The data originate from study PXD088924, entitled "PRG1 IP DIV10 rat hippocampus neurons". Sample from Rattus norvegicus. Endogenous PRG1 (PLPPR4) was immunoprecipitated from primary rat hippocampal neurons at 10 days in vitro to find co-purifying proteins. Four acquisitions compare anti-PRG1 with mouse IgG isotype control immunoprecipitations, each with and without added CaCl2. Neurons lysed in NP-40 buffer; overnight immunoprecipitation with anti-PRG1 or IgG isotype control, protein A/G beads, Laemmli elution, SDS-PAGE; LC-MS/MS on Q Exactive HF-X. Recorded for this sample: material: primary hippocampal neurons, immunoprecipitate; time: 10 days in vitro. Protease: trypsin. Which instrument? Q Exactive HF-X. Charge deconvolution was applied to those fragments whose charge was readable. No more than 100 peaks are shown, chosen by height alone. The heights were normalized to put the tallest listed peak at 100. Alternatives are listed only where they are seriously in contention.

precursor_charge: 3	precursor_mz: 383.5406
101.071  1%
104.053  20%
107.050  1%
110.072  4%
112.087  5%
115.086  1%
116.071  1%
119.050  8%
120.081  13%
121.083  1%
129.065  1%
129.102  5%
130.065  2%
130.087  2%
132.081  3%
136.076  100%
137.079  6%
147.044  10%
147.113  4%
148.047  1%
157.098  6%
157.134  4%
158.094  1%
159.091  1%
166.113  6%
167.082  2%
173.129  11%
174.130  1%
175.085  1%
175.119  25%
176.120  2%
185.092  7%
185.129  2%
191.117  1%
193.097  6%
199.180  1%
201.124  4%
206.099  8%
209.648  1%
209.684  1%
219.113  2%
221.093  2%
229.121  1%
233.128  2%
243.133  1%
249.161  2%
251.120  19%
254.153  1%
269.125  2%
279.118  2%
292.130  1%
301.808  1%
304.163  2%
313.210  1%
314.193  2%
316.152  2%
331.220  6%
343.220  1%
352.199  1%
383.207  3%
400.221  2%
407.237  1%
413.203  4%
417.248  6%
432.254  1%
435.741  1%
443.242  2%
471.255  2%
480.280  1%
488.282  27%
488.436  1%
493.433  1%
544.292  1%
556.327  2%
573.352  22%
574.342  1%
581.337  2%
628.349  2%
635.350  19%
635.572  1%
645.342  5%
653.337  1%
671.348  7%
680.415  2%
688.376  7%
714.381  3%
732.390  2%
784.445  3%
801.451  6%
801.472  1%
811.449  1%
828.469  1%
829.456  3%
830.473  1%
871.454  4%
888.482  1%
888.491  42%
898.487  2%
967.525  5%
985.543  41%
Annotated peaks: 112.087: imm(R-NH3) | 136.076: imm(Y) | 137.079: imm(Y) M+1 | 157.098: internal PS-CO | 158.094: y1-NH3 | 166.113: y2++ | 167.082: internal PS-H2O | 173.129: internal SL-CO | 174.130: internal SL-CO M+1 | 175.119: y1 | 176.120: y1 M+1 | 185.092: internal PS | 201.124: internal SL | 233.128: a2 | 243.133: internal LE | 313.210: y2-H2O | 314.193: y2-NH3 | 316.152: internal SLD | 331.220: y2 | 413.203: internal PSLD | 435.741: y7-H2O++ | 443.242: y3-NH3 | 556.327: y4-NH3 | 573.352: y4 | 671.348: b6-H2O | 688.376: y5 | 801.451: y6 | 871.454: y7-NH3 | 888.491: y7 | 967.525: y8-H2O | 985.543: y8
Ranking: {"YPSLDLERR": "99%"}
Modified residues: none | Monoisotopic mass: 1147.5986 Da | Bonds covered: 7 of 8 | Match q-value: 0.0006 | Protein match: Heterochromatin protein 1-binding protein 3 (Hp1bp3, Q6P747) | Location: 191-199 | Species: Rattus norvegicus | Precursor neutral mass: 1147.600 Da